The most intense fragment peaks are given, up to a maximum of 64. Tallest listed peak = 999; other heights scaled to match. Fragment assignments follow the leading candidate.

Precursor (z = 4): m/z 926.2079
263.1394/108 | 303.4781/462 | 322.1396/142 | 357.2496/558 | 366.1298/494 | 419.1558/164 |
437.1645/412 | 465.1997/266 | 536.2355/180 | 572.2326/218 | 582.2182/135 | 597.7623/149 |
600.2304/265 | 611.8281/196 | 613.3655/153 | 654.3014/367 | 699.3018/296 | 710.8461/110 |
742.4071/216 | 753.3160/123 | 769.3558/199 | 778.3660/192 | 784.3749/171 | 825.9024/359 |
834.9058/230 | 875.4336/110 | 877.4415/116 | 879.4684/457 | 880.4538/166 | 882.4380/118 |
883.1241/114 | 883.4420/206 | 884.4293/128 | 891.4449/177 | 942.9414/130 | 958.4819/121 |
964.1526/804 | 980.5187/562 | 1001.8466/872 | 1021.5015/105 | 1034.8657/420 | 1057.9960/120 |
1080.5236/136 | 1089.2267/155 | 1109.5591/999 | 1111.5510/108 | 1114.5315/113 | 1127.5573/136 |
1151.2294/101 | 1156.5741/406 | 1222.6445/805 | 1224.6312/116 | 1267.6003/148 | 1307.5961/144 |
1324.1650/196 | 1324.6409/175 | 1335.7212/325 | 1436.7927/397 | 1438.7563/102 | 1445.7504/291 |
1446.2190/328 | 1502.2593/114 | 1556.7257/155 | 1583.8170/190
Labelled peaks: [(263.1394, "int YV"), (322.1396, "b3"), (357.2496, "y3"), (366.1298, "int YSD"), (419.1558, "b4-H2O"), (437.1645, "b4"), (465.1997, "int SDYV"), (572.2326, "a5"), (582.2182, "b5-H2O"), (600.2304, "b5"), (611.8281, "y10++"), (613.3655, "y5"), (699.3018, "b6"), (742.4071, "y6"), (879.4684, "y7"), (883.1241, "y22+++"), (964.1526, "y25+++"), (980.5187, "y8"), (1001.8466, "y26+++"), (1034.8657, "y27+++"), (1089.2267, "y28+++"), (1109.5591, "y9"), (1127.5573, "y29+++"), (1156.5741, "y30+++"), (1222.6445, "y10"), (1324.1650, "y22++"), (1335.7212, "y11"), (1436.7927, "y12"), (1502.2593, "y26++"), (1583.8170, "y13")]
Rank 1: AYSDYVIGADAIRHENDDLFTLIETHEQQPLK - 99%
Modified residues: none
Formula: C164H249N43O55
Calculated monoisotopic mass: 3700.8009 Da
Mass error: +0.4 ppm
Explained intensity: 64%
Backbone bonds with an ion: 17 of 31
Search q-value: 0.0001
Protein match: Grasp65 (Grasp65, Q9VW57)
Species: Drosophila melanogaster
Measured neutral mass: 3700.802 Da

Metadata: The sample is from Drosophila melanogaster. Recorded for this sample: material: cultured cells; medium: Schneider's Drosophila medium; time: 48 h. The proteins had been digested by trypsin. For these measurements the instrument was Q Exactive HF and fragmentation was done by HCD.